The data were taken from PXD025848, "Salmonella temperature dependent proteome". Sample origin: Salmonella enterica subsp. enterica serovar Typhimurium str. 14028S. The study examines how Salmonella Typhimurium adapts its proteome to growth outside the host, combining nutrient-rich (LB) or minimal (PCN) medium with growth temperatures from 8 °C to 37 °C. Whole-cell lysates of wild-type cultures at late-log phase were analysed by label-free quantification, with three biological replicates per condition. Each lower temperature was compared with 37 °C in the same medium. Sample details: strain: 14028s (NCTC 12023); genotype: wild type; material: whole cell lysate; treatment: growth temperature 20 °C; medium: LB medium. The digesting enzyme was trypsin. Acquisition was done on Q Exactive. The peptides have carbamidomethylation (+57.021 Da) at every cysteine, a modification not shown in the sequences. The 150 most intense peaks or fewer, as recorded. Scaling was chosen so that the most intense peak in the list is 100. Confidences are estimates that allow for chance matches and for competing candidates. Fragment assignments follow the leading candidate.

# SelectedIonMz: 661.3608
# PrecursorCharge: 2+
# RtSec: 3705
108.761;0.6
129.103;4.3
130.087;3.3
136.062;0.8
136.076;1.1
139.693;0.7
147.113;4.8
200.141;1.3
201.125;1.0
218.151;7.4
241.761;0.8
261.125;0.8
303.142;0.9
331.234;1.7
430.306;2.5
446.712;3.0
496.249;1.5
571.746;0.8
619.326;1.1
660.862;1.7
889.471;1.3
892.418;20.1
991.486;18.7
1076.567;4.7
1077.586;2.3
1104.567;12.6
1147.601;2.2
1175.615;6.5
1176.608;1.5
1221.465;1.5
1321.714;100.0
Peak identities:
147.113: y1
218.151: y2
331.234: y3
430.306: y4
889.471: y9
619.326: b5
892.418: b8
446.712: b8²⁺
991.486: b9
496.249: b9²⁺
1104.567: b10
1175.615: b11
129.103: y1-H2O
130.087: y1-NH3
200.141: y2-H2O
201.125: y2-NH3
303.142: b2-NH3
1321.714: parent
136.076: imm. Y
1176.608: b11 13C
Peptide: YRLGETGDVIAK
Certainty: 0.99
Mods: none
Theoretical neutral mass: 1320.7038 Da
Mass error: +2.5 ppm
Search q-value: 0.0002
Observed mass: 1320.707 Da